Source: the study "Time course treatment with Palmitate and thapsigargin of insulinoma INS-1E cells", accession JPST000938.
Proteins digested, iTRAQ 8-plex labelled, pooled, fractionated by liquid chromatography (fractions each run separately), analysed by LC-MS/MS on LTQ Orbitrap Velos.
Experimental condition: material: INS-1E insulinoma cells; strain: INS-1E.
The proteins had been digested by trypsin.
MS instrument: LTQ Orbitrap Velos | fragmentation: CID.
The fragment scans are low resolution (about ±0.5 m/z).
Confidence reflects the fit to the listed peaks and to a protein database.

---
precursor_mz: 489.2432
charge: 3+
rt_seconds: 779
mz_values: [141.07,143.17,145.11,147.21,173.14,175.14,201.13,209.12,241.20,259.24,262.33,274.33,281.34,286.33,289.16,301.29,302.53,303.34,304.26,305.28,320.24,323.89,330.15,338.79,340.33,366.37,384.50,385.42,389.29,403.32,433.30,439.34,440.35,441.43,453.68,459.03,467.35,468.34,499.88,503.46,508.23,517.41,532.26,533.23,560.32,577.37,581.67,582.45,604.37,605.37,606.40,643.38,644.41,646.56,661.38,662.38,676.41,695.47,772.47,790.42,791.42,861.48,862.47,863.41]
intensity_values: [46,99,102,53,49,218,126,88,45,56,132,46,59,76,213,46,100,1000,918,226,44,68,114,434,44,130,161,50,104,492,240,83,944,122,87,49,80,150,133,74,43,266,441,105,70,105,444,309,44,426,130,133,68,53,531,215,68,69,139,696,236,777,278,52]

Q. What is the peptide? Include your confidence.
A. [iTRAQ8plex]-YHAEEVEER
Probability correct: 99%

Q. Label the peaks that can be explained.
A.
  175.14 y1
  303.34 b2^2
  304.26 y2
  338.79 b3^2
  403.32 b4^2
  433.30 y3
  440.35 a1
  468.34 b1
  499.88 y8^2
  517.41 b6^2
  532.26 y4
  533.23 y4 13C
  577.37 a2
  581.67 b7^2
  605.37 b2
  606.40 b2 13C
  643.38 y5-18
  644.41 y5-18 13C
  646.56 b8^2
  661.38 y5
  662.38 y5 13C
  676.41 b3
  790.42 y6
  791.42 y6 13C
  861.48 y7
  862.47 y7 13C